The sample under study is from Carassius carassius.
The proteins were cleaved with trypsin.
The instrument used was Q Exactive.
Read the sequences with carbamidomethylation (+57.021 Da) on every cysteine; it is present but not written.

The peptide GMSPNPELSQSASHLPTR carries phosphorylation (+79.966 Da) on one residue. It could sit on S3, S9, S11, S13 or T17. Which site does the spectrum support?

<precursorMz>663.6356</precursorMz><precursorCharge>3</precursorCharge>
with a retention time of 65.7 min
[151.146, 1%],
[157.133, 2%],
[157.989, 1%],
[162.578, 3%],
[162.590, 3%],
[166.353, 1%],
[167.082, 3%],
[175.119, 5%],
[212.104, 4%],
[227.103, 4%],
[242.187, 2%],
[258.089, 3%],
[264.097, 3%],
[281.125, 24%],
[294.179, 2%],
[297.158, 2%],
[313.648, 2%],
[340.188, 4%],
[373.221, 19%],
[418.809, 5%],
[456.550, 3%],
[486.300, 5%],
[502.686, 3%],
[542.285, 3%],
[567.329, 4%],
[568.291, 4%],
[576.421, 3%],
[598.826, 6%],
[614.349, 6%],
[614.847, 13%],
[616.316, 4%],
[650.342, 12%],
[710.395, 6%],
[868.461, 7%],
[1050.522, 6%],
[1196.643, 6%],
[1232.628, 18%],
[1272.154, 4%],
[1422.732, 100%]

Ion(s) y11^2 at 598.826, y11 at 1196.643 and y13 at 1422.732: match for S3, no match for S9. Localization to S3 is in line with y8 at 868.461, y11 at 1196.643 and y13 at 1422.732; localization to S11 is not. Ion evidence (y6 at 710.395, y8 at 868.461 and y13 at 1422.732) fits S3, not S13. The residue carrying it is S3: GMS(+79.97)PNPELSQSASHLPTR.

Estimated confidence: near certain, 99%
Peak labels: 175.119 y1, 212.104 int(PN), 227.103 int(PE), 258.089 b3-H3PO4, 340.188 int(PEL), 373.221 y3, 486.300 y4, 542.285 y10^2, 598.826 y11^2, 710.395 y6, 868.461 y8, 1196.643 y11, 1422.732 y13